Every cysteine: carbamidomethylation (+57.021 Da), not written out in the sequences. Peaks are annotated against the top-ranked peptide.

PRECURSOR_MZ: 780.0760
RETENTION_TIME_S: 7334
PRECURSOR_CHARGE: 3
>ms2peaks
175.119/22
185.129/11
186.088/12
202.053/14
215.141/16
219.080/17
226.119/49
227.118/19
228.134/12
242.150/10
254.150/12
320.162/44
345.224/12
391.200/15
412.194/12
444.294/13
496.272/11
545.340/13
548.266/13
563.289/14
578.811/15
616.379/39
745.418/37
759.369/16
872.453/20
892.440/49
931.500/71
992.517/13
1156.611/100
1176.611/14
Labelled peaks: 175.119 = y1, 185.129 = AL internal, 215.141 = TI internal, 226.119 = PQ internal, 320.162 = b3, 345.224 = y3, 391.200 = b4, 444.294 = y4, 545.340 = y5, 578.811 = y10 2+, 616.379 = y6, 745.418 = y7, 931.500 = y8, 1156.611 = y10
Possible sequences:
1. GVYALDTITFTPQWEATVGLR (99%)
Modified residues: none
Molecular formula: C108H164N26O32
Monoisotopic mass: 2337.2005 Da
Bond coverage: 10 of 20
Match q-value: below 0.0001
Source protein: TonB-dependent siderophore receptor (Pden_4373, A1BA93)
Position in protein: 450-470
Organism: Paracoccus denitrificans
Measured neutral mass: 2337.206 Da

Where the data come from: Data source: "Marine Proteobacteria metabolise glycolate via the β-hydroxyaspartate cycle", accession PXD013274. The sample comes from Paracoccus denitrificans PD1222. Recorded for this sample: strain: PD1222; material: cells; time: mid-exponential phase; extract: SDS lysate, tryptic peptides (SP3). The digesting enzyme was trypsin. Instrument = Q Exactive.